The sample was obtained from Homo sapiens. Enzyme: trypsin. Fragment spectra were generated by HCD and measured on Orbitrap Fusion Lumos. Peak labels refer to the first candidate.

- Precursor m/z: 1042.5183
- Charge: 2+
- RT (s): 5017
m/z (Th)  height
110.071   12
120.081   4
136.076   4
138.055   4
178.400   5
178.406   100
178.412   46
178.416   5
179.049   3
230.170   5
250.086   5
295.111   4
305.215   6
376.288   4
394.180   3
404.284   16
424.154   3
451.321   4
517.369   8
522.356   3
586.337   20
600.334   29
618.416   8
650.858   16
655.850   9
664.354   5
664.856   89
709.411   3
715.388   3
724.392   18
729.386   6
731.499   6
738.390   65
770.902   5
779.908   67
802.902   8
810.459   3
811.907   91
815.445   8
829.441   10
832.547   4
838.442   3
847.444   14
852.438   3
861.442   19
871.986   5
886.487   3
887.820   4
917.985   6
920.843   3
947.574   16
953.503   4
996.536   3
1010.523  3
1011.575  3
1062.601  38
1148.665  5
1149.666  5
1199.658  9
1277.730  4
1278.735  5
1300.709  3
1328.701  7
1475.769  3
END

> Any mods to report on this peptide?
The answer is yes: a TMTpro tag on the N-terminus, oxidation on M11 and carbamidomethylation on C15.

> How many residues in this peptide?
Length: 15 residues.

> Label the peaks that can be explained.
| m/z | ion |
|---|---|
| 179.049 | y1 +C[+57.0215] |
| 250.086 | y2 +A |
| 404.284 | b1 +[+304.2071]-V |
| 517.369 | b2 +L |
| 618.416 | b3 +T |
| 731.499 | b4 +L |
| 832.547 | b5 +T |
| 947.574 | b6 +D |
| 1062.601 | b7 +D |
| 1199.658 | b8 +H |
| 600.334 | b8(2+) |
| 1328.701 | b9 +E |
| 664.856 | b9(2+) |
| 1475.769 | b10 +F |
| 738.390 | b10(2+) |
| 811.907 | b11(2+) +M[+15.9949] |
| 861.442 | b12(2+) +V |
| 917.985 | b13(2+) +I |
| 953.503 | b14(2+) +A |
| 655.850 | b9-H2O(2+) |
| 729.386 | b10-H2O(2+) |
| 802.902 | b11-H2O(2+) |
| 852.438 | b12-H2O(2+) |
| 376.288 | a1 |
| 1300.709 | a9 |
| 1010.523 | precursor-CH4SO(2+) |
| 295.111 | internal FM[+15.9949] |
| 394.180 | internal FM[+15.9949]V |
| 424.154 | internal EFM[+15.9949] |
| 110.071 | imm H |
| 120.081 | imm F |
| 305.215 | cleaved tag |

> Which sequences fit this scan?
[+304.2071]-VLTLTDDHEFM[+15.9949]VIAC[+57.0215] 0.99

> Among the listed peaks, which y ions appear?
y1 and y2.